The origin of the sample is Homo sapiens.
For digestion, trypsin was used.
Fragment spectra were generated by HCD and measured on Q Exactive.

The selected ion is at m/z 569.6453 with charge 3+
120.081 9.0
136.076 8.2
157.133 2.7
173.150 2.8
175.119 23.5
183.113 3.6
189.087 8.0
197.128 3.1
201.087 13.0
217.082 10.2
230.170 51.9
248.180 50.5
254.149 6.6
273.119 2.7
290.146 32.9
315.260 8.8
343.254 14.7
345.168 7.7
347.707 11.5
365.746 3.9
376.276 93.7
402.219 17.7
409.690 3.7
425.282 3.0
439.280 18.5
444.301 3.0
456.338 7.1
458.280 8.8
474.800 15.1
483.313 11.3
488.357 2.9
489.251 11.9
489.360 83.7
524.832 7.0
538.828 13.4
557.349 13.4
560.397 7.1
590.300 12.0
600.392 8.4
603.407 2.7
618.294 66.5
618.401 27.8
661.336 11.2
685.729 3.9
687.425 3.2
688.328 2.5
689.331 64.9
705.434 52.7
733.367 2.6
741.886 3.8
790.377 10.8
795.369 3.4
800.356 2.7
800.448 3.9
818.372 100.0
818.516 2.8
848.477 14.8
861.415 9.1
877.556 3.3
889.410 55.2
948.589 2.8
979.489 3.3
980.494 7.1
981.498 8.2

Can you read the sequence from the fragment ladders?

For precursor m/z 569.6453 and charge 3+: neutral mass 1705.914 Da.

y fragments, read from the C-terminus, starting with one water and one proton (19.018):
y1 376.276: +357.258 = K(+229.16)
y2 489.360: +113.084 = L/I
y3 618.401: +129.041 = E
y4 705.434: +87.033 = S
y5 818.516: +113.082 = L/I
From the end of the y ladder to the whole peptide (MH+): 888.41 = a gap of unknown composition

b series, read from the N-terminus, starting from a proton (1.007):
b2 402.219: +401.212 = possibly D + G, after taking off the terminal +229.16
b3 489.251: +87.032 = S
b4 618.294: +129.043 = E
b5 689.331: +71.037 = A
b6 818.372: +129.041 = E
b7 889.410: +71.038 = A

That gives [401.212]SEAEALSELK(+229.16); these steps do not settle the rest. Leu and Ile weigh the same, so both are written L.

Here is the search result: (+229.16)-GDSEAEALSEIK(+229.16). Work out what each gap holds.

The gap of 401.212 is (+229.16)-GD, calculated 401.211.
Its calculated mass is 1705.914 Da, and the precursor gives 1705.914.

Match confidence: 99%
Labelled peaks:
189.087 internal SE-CO
201.087 internal EA
217.082 internal SE
230.170 whole tag
376.276 y1
402.219 b2
489.251 b3
489.360 y2
590.300 a4
600.392 y3-H2O
618.294 b4
618.401 y3
661.336 a5
687.425 y4-H2O
689.331 b5
705.434 y4
790.377 a6
800.356 b6-H2O
818.372 b6
818.516 y5
861.415 a7
889.410 b7